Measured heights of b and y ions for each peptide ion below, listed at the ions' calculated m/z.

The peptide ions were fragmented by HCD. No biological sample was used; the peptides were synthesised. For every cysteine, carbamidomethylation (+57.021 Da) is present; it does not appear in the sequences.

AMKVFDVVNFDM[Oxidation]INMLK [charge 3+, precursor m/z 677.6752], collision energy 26
147.113	17	y1
203.085	3	b2
260.197	17	y2
346.675	3	b6^2+
391.237	9	y3
396.210	8	b7^2+
430.248	12	b4
440.717	2	y7^2+
445.744	5	b8^2+
505.280	23	y4
514.251	17	y8^2+
571.273	17	y9^2+
576.299	6	b10^2+
577.317	11	b5
618.364	18	y5
620.807	3	y10^2+
692.344	32	b6
765.400	23	y6
791.412	100	b7
820.894	3	b14^2+
880.427	59	y7
886.414	3	b15^2+
890.480	33	b8
914.970	3	y15^2+
1004.523	21	b9
1027.495	38	y8
1141.538	53	y9

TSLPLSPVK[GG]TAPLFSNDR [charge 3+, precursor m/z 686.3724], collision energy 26
175.119	4	y1
189.087	10	b2
302.171	3	b3
399.224	3	b4
424.717	32	y7^2+
460.235	2	y8^2+
491.221	6	y4
512.308	4	b5
569.827	2	b10^2+
599.340	5	b6
631.828	3	y10^2+
638.289	13	y5
681.362	3	y11^2+
729.889	19	y12^2+
751.373	5	y6
773.405	13	y13^2+
848.426	100	y7
878.473	63	y15^2+
919.463	5	y8
935.015	6	y16^2+
1020.511	9	y9
1209.684	5	b11
1458.770	3	y12

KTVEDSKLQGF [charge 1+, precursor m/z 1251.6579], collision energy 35
166.086	4	y1
230.150	5	b2
329.218	13	b3
351.166	7	y3
458.261	18	b4
464.250	4	y4
573.288	49	b5
592.345	26	y5
660.320	27	b6
679.377	31	y6
788.415	100	b7
794.404	11	y7
901.499	73	b8
923.447	7	y8
1022.515	2	y9
1029.557	58	b9
1086.579	14	b10
1123.563	3	y10

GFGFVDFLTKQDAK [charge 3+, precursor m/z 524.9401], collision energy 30
147.113	14	y1
205.097	43	b2
262.119	12	b3
475.769	12	y8^2+
533.282	20	y9^2+
582.817	32	y10^2+
589.330	9	y5
656.351	17	y11^2+
684.862	100	y12^2+
690.378	34	y6
803.462	26	y7
950.531	19	y8
1065.557	34	y9
1164.626	9	y10

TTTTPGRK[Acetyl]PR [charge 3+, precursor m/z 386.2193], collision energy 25
203.103	9	b2
376.730	14	y6^2+
427.254	14	y7^2+
477.778	100	y8^2+
528.301	31	y9^2+

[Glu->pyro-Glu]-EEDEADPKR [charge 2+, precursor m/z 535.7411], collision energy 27
175.119	10	y1
241.082	6	b2
293.669	3	y5^2+
303.214	1	y2
356.109	16	b3
358.190	15	y6^2+
400.267	100	y3
415.704	15	y7^2+
485.151	24	b4
515.294	21	y4
556.189	12	b5
586.331	23	y5
671.216	7	b6
715.373	4	y6
830.400	3	y7

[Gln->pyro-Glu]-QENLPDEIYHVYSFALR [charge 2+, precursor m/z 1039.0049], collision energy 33
175.119	17	y1
241.082	11	b2
288.203	4	y2
355.125	100	b3
359.240	5	y3
468.209	20	b4
496.769	5	y8^2+
506.309	6	y4
565.262	2	b5
578.301	2	y9^2+
593.341	13	y5
634.843	2	y10^2+
699.364	7	y11^2+
756.404	37	y6
805.404	40	y13^2+
809.331	7	b7
855.472	29	y7
861.946	3	y14^2+
922.415	3	b8
992.531	40	y8
1155.595	41	y9
1222.537	7	b10
1268.679	12	y10
1321.606	4	b11
1397.721	7	y11
1512.748	7	y12
1609.801	40	y13

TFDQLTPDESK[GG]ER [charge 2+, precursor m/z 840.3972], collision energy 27
175.119	2	y1
249.123	7	b2
364.150	8	b3
487.731	4	y7^2+
492.209	9	b4
538.254	1	y8^2+
605.293	9	b5
633.331	5	y4
706.341	7	b6
716.339	2	y11^2+
762.374	7	y5
877.401	3	y6
974.454	100	y7
1075.501	50	y8
1188.585	13	y9
1316.644	3	y10
1431.671	5	y11

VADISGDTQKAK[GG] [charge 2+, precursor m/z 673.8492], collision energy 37
171.113	31	b2
261.156	19	y1
286.140	100	b3
332.193	14	y2
460.288	44	y3
588.346	4	y4
689.394	16	y5
804.421	13	y6
861.442	27	y7
948.474	55	y8
1061.559	4	y9
1176.585	7	y10

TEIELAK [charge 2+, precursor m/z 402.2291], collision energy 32
147.113	31	y1
218.150	52	y2
231.098	58	b2
287.184	2	y5^2+
331.234	51	y3
344.182	4	b3
460.277	45	y4
473.224	3	b4
573.361	100	y5
702.403	31	y6